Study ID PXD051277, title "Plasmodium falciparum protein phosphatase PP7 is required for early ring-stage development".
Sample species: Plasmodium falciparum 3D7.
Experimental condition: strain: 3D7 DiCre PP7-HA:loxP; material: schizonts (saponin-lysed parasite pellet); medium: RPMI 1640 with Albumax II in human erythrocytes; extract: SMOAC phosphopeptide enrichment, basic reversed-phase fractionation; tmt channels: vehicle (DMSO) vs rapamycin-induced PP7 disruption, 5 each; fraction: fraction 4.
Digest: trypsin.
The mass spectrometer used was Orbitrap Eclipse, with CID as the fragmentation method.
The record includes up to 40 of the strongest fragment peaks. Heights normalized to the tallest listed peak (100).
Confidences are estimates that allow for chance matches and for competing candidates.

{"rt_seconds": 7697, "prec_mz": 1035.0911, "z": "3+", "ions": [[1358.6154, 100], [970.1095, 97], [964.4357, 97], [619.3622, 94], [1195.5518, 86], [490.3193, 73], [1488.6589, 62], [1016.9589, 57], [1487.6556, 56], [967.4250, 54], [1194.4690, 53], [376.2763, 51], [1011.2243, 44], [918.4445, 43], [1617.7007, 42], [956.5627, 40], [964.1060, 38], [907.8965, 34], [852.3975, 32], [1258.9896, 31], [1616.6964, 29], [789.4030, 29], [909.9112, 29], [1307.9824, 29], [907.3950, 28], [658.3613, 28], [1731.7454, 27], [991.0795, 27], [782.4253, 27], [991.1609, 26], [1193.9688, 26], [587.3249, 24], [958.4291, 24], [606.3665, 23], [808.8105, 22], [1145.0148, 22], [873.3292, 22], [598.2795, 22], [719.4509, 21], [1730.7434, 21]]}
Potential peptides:
#1 [TMT6plex]-DLEAMENYYEENT[Phospho]NDT[Phospho]YENK[TMT6plex] (0.98)
Modifications: a TMT 6/10/11-plex tag on the N-terminus, phosphorylation on T13, phosphorylation on T16 and a TMT 6/10/11-plex tag on K20
Elemental formula: C120[13C]8H191N27[15N]2O54P2S
Calculated monoisotopic mass: 3102.2496 Da
Error: +0.6 ppm
Bonds covered: 13 of 19
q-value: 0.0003
Species: Plasmodium falciparum
Neutral mass: 3102.251 Da
Matched peaks:
| m/z | ion |
|---|---|
| 376.2763 | y1 |
| 490.3193 | y2 |
| 587.3249 | b3 |
| 619.3622 | y3 |
| 658.3613 | b4 |
| 782.4253 | y4 |
| 789.4030 | b5 |
| 808.8105 | y10^2+ |
| 873.3292 | y11^2+ |
| 918.4445 | b6 |
| 1195.5518 | b8 |
| 1358.6154 | b9 |
| 1487.6556 | b10 |
| 1488.6589 | b10 M+1 |
| 1616.6964 | b11 |
| 1617.7007 | b11 M+1 |
| 1730.7434 | b12 |
| 1731.7454 | b12 M+1 |